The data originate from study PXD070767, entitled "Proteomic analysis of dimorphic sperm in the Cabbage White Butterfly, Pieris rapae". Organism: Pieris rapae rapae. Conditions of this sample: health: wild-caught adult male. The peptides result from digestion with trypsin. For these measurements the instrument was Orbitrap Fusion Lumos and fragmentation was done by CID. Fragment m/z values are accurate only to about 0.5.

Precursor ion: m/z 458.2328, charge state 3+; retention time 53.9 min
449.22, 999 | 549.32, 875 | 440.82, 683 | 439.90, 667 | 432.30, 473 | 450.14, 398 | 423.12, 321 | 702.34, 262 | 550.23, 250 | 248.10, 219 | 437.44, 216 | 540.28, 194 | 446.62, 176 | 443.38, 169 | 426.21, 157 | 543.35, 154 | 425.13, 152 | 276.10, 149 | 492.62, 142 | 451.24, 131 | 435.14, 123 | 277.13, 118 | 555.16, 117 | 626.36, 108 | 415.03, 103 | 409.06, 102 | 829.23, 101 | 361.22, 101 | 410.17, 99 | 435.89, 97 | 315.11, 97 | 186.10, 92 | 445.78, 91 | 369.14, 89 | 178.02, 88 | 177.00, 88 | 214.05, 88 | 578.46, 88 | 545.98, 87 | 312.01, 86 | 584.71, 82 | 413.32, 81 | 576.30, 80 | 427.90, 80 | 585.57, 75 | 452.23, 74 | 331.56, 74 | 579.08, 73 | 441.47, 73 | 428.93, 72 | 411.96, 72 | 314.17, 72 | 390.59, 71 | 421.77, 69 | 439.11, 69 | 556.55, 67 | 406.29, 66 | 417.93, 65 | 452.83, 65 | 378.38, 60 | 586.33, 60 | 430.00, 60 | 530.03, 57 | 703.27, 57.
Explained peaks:
555.16,y5
626.36,y6 +A
435.14,y8(2+) +QD
492.62,y9(2+) +D
549.32,y10(2+) +L
584.71,y11(2+) +A
276.10,b2 +(cam)-FA
578.46,b10(2+)
177.00,a1
361.22,a3
248.10,a2 or y7(3+)
Possible identities:
1) (cam)-FALDQDASLHAK (likely)